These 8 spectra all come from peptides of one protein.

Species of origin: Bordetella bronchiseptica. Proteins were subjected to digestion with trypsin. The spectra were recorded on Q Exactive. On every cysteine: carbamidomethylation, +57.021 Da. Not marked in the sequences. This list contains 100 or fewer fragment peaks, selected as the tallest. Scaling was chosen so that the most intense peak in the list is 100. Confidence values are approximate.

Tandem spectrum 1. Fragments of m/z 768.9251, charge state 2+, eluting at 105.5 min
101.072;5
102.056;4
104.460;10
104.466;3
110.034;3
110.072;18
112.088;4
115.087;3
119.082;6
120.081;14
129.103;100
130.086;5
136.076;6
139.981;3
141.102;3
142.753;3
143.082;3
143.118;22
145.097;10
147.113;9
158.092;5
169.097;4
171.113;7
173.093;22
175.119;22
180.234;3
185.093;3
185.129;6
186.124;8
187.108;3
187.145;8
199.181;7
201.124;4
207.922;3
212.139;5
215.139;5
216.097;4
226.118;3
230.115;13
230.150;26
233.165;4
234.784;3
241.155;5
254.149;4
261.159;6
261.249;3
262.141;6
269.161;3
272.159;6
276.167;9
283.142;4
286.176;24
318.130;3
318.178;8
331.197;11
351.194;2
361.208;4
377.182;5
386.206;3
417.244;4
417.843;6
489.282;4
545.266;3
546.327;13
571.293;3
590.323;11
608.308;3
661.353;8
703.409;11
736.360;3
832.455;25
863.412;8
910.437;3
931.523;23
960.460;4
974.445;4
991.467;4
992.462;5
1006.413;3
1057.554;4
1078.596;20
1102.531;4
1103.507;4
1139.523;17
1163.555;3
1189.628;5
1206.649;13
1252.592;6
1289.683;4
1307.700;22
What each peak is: 175.12 = y1; 489.28 = y5; 590.32 = y6; 703.41 = y7; 832.46 = y8; 931.52 = y9; 1078.60 = y10; 1307.70 = y12; 230.15 = b2; 331.20 = b3; 1206.65 = b11; 158.09 = y1-NH3; 1289.68 = y12-H2O; 212.14 = b2-H2O; 1189.63 = b11-NH3; 216.10 = SAG internal; 377.18 = TQF internal; 101.07 = immonium Q; 102.06 = immonium E; 112.09 = immonium R-NH3; 120.08 = immonium F
First choice: TKTQFVEITSAGVR (0.99)

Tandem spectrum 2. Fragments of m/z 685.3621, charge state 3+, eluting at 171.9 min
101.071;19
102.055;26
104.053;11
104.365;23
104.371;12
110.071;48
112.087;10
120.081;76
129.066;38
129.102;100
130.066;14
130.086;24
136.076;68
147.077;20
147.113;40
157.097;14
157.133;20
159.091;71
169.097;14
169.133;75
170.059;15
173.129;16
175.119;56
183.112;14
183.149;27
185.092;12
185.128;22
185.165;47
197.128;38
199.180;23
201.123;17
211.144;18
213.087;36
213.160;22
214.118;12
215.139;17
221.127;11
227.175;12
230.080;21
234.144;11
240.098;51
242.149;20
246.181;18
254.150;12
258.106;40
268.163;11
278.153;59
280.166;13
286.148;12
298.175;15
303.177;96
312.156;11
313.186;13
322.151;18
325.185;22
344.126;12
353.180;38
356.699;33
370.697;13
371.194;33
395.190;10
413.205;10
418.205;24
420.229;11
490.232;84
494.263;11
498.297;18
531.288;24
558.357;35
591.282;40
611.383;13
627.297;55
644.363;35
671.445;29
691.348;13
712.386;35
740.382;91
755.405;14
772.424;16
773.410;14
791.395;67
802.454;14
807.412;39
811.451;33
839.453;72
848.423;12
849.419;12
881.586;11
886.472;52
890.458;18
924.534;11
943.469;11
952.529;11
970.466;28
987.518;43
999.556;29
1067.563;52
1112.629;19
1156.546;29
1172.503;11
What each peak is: 147.11 = y1; 278.15 = y2; 490.23 = y4; 591.28 = y5; 791.40 = y7; 890.46 = y8; 987.52 = y9; 494.26 = y9^2; 627.30 = b5; 740.38 = b6; 370.70 = b6^2; 839.45 = b7; 420.23 = b7^2; 952.53 = b8; 1067.56 = b9; 129.10 = y1-H2O; 130.09 = y1-NH3; 712.39 = a6; 811.45 = a7; 924.53 = a8; 280.17 = PVT-H2O internal; 298.18 = PVT internal; 312.16 = DPV internal; 344.13 = PDM internal; 413.21 = DPVT internal; 102.06 = immonium E; 104.05 = immonium M; 110.07 = immonium H; 112.09 = immonium R-NH3; 120.08 = immonium F
First choice: RHEFGIVIDPVTVTPDMK (0.99)
Likely co-fragmented peptide: EQLLNQLIDQR (2+, m/z 685.38): 175.12 = y1; 258.11 = b2; 303.18 = y2; 371.19 = b3; 418.21 = y3; 531.29 = y4; 886.47 = y7; 999.56 = y8

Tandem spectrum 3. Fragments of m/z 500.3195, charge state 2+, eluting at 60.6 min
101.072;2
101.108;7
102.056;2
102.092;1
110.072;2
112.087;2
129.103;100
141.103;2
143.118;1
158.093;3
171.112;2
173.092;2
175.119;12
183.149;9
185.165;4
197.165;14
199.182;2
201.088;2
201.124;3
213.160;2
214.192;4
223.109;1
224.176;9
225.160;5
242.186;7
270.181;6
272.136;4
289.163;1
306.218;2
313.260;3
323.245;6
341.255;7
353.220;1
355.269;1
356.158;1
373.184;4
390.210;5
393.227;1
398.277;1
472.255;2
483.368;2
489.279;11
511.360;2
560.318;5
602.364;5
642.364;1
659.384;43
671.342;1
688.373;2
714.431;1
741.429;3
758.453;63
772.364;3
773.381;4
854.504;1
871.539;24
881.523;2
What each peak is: 175.12 = y1; 289.16 = y2; 390.21 = y3; 489.28 = y4; 602.36 = y5; 659.38 = y6; 758.45 = y7; 871.54 = y8; 242.19 = b2; 341.26 = b3; 398.28 = b4; 511.36 = b5; 158.09 = y1-NH3; 272.14 = y2-NH3; 373.18 = y3-NH3; 472.26 = y4-NH3; 642.36 = y6-NH3; 741.43 = y7-NH3; 854.50 = y8-NH3; 224.18 = b2-H2O; 225.16 = b2-NH3; 323.25 = b3-H2O; 101.11 = a1; 214.19 = a2; 313.26 = a3; 483.37 = a5; 143.12 = GI-CO internal; 171.11 = GI internal; 185.17 = LV-CO internal; 201.12 = VT internal; 213.16 = LV internal; 270.18 = LVG internal; 112.09 = immonium R-NH3
First choice: KLVGIVTNR (0.99)

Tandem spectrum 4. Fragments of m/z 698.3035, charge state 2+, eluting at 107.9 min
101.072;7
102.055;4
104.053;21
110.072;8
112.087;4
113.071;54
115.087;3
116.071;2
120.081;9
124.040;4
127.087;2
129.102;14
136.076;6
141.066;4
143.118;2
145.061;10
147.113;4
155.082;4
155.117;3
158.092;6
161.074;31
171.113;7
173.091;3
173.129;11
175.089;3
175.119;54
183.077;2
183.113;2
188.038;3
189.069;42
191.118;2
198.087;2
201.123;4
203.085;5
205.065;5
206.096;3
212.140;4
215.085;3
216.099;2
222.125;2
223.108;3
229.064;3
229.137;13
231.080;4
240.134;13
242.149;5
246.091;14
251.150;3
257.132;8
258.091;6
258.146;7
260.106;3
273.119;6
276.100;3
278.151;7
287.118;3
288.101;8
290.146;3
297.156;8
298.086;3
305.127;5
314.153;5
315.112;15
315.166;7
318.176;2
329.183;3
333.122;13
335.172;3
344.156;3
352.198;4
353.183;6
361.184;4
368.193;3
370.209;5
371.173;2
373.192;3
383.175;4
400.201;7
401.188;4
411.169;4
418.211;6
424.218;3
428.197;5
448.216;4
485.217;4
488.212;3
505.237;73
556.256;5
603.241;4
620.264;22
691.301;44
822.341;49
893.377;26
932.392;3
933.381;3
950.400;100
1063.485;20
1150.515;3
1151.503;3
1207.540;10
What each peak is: 175.12 = y1; 290.15 = y2; 361.18 = y3; 448.22 = y4; 505.24 = y5; 620.26 = y6; 691.30 = y7; 822.34 = y8; 893.38 = y9; 950.40 = y10; 1063.49 = y11; 1150.52 = y12; 1207.54 = y13; 189.07 = b2; 246.09 = b3; 333.12 = b4; 158.09 = y1-NH3; 273.12 = y2-NH3; 344.16 = y3-NH3; 488.21 = y5-NH3; 603.24 = y6-NH3; 932.39 = y10-H2O; 933.38 = y10-NH3; 315.11 = b4-H2O; 428.20 = b5-H2O; 485.22 = b6-H2O; 556.26 = b7-H2O; 161.07 = a2; 305.13 = a4; 143.12 = LG-CO internal; 145.06 = GS internal; 171.11 = LG internal; 173.13 = SL-CO internal; 175.09 = AM-CO internal; 183.11 = SL-H2O internal; 198.09 = GSA-H2O internal; 201.12 = SL internal; 203.09 = AM internal; 216.10 = GSA internal; 240.13 = GSL-H2O internal; 242.15 = LGA internal; 258.09 = MGS-H2O internal; 258.15 = GSL internal; 260.11 = GAM internal; 276.10 = MGS internal; 315.17 = GSLG internal; 329.18 = SLGA internal; 373.19 = LGAM internal; 104.05 = immonium M; 112.09 = immonium R-NH3
First choice: GMGSLGAMADGSADR (0.99)

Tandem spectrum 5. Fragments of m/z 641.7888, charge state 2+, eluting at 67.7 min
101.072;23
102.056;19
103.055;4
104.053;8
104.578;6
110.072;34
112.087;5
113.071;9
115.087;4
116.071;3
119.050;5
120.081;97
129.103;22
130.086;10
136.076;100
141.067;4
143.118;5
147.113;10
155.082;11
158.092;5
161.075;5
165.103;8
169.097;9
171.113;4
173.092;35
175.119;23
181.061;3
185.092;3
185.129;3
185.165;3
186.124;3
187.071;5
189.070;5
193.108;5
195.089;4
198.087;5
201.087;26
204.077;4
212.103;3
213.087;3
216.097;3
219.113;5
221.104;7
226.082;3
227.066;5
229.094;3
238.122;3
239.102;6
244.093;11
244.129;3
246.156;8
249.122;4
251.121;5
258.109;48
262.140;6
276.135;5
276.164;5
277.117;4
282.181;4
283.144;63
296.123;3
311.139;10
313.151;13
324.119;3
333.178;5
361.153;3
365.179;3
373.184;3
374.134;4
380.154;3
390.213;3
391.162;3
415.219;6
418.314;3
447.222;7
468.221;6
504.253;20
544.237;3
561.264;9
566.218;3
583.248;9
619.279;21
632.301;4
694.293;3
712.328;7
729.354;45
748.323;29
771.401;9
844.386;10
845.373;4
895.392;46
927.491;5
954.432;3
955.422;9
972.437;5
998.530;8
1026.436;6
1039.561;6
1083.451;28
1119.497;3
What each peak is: 147.11 = y1; 262.14 = y2; 333.18 = y3; 447.22 = y4; 561.26 = y5; 632.30 = y6; 729.35 = y7; 365.18 = y7^2; 844.39 = y8; 972.44 = y9; 311.14 = b2; 129.10 = y1-H2O; 130.09 = y1-NH3; 244.13 = y2-H2O; 544.24 = y5-NH3; 712.33 = y7-NH3; 954.43 = y9-H2O; 955.42 = y9-NH3; 283.14 = a2; 391.16 = FQD internal; 468.22 = PANNA internal; 583.25 = PANNAD internal; 101.07 = immonium Q; 120.08 = immonium F; 136.08 = immonium Y
First choice: YFQDPANNADK (0.99)
Likely co-fragmented peptide: AEGMFEDNNTR (2+, m/z 642.27): 175.12 = y1; 201.09 = b2; 258.11 = b3; 390.21 = y3; 504.25 = y4; 619.28 = y5; 748.32 = y6; 895.39 = y7; 1026.44 = y8; 1083.45 = y9

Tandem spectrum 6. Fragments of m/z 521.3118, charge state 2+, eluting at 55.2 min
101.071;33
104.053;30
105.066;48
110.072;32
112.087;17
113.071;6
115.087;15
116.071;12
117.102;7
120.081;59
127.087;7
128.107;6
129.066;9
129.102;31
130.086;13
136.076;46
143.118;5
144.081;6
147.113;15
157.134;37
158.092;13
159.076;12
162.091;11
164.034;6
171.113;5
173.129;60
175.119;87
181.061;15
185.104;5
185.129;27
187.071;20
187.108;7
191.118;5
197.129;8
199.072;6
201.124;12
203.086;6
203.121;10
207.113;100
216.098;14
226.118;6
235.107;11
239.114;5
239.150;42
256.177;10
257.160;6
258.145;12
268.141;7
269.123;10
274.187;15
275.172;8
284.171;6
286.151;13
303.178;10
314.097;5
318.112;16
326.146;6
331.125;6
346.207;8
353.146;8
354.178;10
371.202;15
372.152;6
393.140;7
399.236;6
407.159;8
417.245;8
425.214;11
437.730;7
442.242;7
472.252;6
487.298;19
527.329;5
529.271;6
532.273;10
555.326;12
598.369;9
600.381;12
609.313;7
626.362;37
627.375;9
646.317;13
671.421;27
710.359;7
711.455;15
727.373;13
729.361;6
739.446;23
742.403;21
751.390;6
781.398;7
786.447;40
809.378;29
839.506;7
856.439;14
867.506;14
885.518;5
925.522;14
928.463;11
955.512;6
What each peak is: 175.12 = y1; 303.18 = y2; 487.30 = y4; 600.38 = y5; 671.42 = y6; 786.45 = y7; 256.18 = b2; 371.20 = b3; 442.24 = b4; 555.33 = b5; 626.36 = b6; 739.45 = b7; 867.51 = b8; 158.09 = y1-NH3; 286.15 = y2-NH3; 399.24 = y3-NH3; 925.52 = y8-NH3; 239.15 = b2-NH3; 354.18 = b3-NH3; 425.21 = b4-NH3; 527.33 = a5; 598.37 = a6; 711.46 = a7; 839.51 = a8; 101.07 = immonium Q; 112.09 = immonium R-NH3
First choice: VRDAIALQR (0.99)
Likely co-fragmented peptide: SQDAMVFATHSTHK (3+, m/z 520.58): 147.11 = y1; 216.10 = b2; 284.17 = y2; 331.13 = b3; 472.25 = y4; 609.31 = y5; 710.36 = y6; 781.40 = y7; 928.46 = y8

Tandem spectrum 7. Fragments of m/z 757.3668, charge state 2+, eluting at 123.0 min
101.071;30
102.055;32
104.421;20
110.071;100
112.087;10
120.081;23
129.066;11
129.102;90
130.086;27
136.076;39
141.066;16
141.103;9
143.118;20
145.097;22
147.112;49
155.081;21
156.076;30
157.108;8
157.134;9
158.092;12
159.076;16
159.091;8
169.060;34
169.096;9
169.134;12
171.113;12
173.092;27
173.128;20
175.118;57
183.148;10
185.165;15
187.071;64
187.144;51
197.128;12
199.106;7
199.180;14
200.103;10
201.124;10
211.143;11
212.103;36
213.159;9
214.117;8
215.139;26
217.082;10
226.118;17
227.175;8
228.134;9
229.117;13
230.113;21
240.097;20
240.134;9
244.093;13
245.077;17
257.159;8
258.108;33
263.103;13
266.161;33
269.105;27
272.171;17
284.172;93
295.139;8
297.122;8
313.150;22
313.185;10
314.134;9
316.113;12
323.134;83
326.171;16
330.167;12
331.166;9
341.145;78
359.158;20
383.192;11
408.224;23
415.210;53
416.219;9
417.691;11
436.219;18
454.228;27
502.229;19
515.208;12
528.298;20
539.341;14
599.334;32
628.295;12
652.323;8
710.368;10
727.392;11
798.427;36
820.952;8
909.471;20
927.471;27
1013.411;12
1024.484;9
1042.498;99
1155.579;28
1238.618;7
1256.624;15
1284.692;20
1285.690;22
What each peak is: 147.11 = y1; 284.17 = y2; 415.21 = y3; 528.30 = y4; 599.33 = y5; 727.39 = y6; 798.43 = y7; 927.47 = y8; 1042.50 = y9; 1155.58 = y10; 1256.62 = y11; 187.07 = b2; 258.11 = b3; 359.16 = b4; 129.10 = y1-H2O; 130.09 = y1-NH3; 266.16 = y2-H2O; 710.37 = y6-NH3; 1024.48 = y9-H2O; 1238.62 = y11-H2O; 169.06 = b2-H2O; 240.10 = b3-H2O; 341.15 = b4-H2O; 454.23 = b5-H2O; 102.06 = a1; 159.08 = a2; 230.11 = a3; 129.07 = GA internal; 145.10 = AT-CO internal; 155.08 = AT-H2O internal; 173.09 = AT internal; 187.14 = TL-CO internal; 197.13 = TL-H2O internal; 200.10 = AQ internal; 201.12 = LD-CO internal; 215.14 = TL internal; 217.08 = DE-CO internal; 229.12 = LD internal; 245.08 = DE internal; 269.11 = MH internal; 313.19 = QAL internal; 316.11 = DEA internal; 330.17 = TLD internal; 101.07 = immonium Q; 110.07 = immonium H
First choice: EGATLDEAQALMHK (0.99)

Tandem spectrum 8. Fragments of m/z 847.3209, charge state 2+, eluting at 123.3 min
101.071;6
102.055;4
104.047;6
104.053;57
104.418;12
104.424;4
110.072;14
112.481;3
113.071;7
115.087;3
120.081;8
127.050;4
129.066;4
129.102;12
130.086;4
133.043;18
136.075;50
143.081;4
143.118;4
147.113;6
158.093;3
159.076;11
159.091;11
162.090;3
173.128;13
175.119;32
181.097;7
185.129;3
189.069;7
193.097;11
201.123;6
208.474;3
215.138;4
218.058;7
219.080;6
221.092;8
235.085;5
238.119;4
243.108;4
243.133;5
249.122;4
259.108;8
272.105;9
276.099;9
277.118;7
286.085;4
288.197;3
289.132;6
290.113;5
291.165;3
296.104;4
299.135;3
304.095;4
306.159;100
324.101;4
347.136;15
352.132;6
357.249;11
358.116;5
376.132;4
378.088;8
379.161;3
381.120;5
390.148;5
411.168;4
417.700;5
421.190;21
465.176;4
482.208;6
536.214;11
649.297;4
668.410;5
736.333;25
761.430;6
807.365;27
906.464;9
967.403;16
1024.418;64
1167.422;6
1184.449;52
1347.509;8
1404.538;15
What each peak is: 175.12 = y1; 306.16 = y2; 421.19 = y3; 536.21 = y4; 649.30 = y5; 736.33 = y6; 807.37 = y7; 967.40 = y8; 1024.42 = y9; 1184.45 = y10; 1347.51 = y11; 1404.54 = y12; 159.08 = b2; 290.11 = b3; 347.14 = b4; 158.09 = y1-NH3; 289.13 = y2-NH3; 1167.42 = y10-NH3; 272.11 = b3-H2O; 173.13 = SI-CO internal; 189.07 = MG internal; 193.10 = GY-CO internal; 201.12 = SI internal; 218.06 = CG internal; 219.08 = SM internal; 221.09 = GY internal; 276.10 = SMG internal; 296.10 = YC-CO internal; 324.10 = YC internal; 352.13 = MGY internal; 378.09 = CGC internal; 381.12 = GYC internal; 104.05 = immonium M; 133.04 = immonium C(cam); 136.08 = immonium Y
First choice: ASMGYCGCASIDDMR (0.90)

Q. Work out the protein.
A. Inosine-5'-monophosphate dehydrogenase (guaB, A0ABR4REA7).

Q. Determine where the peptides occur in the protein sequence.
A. RHEFGIVIDPVTVTPDMK (87-104), VRDAIALQR (105-113), KLVGIVTNR (127-135), EGATLDEAQALMHK (162-175), GMGSLGAMADGSADR (385-399), YFQDPANNADK (400-410), ASMGYCGCASIDDMR (439-453), TKTQFVEITSAGVR (454-467).

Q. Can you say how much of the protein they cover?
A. 105 of the 486 residues, or 22%.